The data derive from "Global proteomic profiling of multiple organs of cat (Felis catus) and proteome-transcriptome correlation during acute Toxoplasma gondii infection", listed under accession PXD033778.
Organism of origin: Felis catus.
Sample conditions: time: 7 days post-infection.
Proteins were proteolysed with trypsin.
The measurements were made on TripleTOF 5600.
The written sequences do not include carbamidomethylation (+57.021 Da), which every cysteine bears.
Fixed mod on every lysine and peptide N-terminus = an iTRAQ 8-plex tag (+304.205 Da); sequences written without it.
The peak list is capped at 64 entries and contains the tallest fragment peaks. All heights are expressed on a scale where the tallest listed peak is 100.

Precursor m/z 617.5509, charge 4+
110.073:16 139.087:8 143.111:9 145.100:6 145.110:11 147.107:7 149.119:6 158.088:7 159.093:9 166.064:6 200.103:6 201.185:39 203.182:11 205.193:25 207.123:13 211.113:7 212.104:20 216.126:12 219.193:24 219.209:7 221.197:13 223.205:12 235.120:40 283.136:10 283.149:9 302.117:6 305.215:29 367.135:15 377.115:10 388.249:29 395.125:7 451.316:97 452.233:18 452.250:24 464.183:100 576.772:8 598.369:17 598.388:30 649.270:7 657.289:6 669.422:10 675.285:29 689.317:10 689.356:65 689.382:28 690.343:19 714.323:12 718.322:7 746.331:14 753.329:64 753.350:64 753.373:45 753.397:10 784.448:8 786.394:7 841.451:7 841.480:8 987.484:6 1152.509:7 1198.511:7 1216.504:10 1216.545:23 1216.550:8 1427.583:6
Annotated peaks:
y1 451.32
y2 598.39
y3 669.42
y4 784.45
y5 841.48
b1 452.25
b3 753.35
b5 987.48
b7 1216.55
b8++ 657.29
b9++ 714.32
b3-CH4SO 689.36
b7-H2O 1198.51
internal HND 367.14
internal PHNDPN 675.29
immonium H 110.07
immonium W 159.09
cleaved tag 305.22
Shortlist:
- M[+15.9949]WDPHNDPNAQGDAFK [confident]
PTMs: oxidation on M1
Elemental formula: C94[13C]14H159N29[15N]2O33S
Monoisotopic mass: 2466.1848 Da
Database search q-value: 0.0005
Organism: Felis catus